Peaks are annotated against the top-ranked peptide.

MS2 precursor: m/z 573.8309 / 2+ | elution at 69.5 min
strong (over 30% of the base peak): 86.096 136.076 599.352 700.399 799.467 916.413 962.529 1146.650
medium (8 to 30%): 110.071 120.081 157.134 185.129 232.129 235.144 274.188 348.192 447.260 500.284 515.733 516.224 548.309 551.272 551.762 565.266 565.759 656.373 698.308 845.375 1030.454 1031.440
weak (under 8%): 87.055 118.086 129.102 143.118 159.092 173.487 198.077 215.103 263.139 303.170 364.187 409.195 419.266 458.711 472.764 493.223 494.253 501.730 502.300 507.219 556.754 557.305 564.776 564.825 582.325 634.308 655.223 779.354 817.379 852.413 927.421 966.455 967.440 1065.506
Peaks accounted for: 86.096 imm. L/I | 118.086 y1 | 136.076 imm. Y | 157.134 a2 | 185.129 b2 | 235.144 internal-YV-CO | 263.139 internal-YV | 274.188 y2 | 348.192 b3 | 364.187 internal-YVT | 419.266 a4 | 447.260 b4 | 472.764 y8-H2O(2+) | 502.300 y4 | 548.309 b5 | 564.825 prec-H2O(2+) | 582.325 y5-NH3 | 599.352 y5 | 700.399 y6 | 799.467 y7 | 962.529 y8 | 1146.650 prec
Candidate: ALYVTPLDRV - 99%
Modified residues: none
Chemical formula: C53H87N13O15
Calculated monoisotopic mass: 1145.6445 Da
Explained intensity: 64%
Backbone bonds with an ion: 7 of 9
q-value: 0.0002
Protein match: CGG triplet repeat-binding protein 1 (CGGBP1, Q9UFW8)
Protein positions: 18-27
Species: Homo sapiens
Precursor neutral mass: 1145.647 Da
Probably co-isolated: GLWHGM(+15.99)FANV [z=2] - 232.129 y2 | 494.253 b4 | 551.272 b5 | 698.308 b6 | 845.375 b7 | 916.413 b8 | 1030.454 b9

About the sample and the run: Taxonomy: Homo sapiens. Sample details: run type: fraction series; strain: SK-N-MC expressing HLA-A*02:01; material: cells; health: Ewing sarcoma; treatment: untreated; extract: HLA class I peptides (bb7.2 immunoprecipitation); fraction: 4. No protease digestion was performed before the peptides were measured. Data were collected on Orbitrap Fusion.